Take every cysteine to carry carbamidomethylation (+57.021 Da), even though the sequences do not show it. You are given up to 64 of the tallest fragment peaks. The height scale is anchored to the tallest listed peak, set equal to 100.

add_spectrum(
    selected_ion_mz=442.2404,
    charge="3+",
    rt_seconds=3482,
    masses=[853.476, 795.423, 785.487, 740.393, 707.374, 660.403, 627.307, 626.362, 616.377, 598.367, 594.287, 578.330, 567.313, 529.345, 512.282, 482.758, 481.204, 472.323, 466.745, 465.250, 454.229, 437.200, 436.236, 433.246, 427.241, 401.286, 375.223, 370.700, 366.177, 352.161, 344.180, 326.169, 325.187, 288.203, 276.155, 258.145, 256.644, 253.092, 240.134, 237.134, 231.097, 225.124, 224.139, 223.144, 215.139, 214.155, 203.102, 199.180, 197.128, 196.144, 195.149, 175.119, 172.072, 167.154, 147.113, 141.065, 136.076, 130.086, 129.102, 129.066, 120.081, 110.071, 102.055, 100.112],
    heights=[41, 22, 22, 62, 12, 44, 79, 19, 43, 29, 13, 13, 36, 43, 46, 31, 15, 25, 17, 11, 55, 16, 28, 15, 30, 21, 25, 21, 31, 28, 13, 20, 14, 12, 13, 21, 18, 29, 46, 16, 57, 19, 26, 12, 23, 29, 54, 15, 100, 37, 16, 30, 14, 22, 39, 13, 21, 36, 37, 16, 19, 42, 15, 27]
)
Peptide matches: {"QLTELLDHVEK": "near certain"}
Chemical formula: C58H97N15O20
Error: -3.1 ppm
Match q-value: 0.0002
Residues the ladder does not order: Q1-E4
Ions assigned:
- int LT-H2O, 197.128
- y5, 627.307
- y6, 740.393
- int TE, 231.097
- b4-H2O, 454.229
- int TE-CO, 203.102
- y4, 512.282
- immonium H, 110.071
- y7, 853.476
- y1, 147.113
- y1-H2O, 129.102
- b5-H2O, 567.313
- y1-NH3, 130.086
- y8-H2O^2, 482.758
- int LDH, 366.177
- y7^2, 427.241
- int DH, 253.092
- a2, 214.155
- precursor-H2O^3, 436.236
- int DHV, 352.161
- b2-H2O, 224.139
- y3, 375.223
- int LT, 215.139
- b7-H2O, 795.423
- y2-H2O, 258.145
- y6^2, 370.700
- b3-NH3, 326.169
- b2-NH3, 225.124
- y4^2, 256.644
- b8-H2O^2, 466.745
- int HV, 237.134
- immonium E, 102.055
- int DHVE, 481.204
- b3-H2O, 325.187
- y2, 276.155
- int LTE, 344.180

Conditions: The specimen is from Segatella baroniae B14. Sample conditions: strain: B14; material: cells; medium: M2-B. Digestion enzyme: trypsin. Instrument: Q Exactive HF; fragmentation: HCD.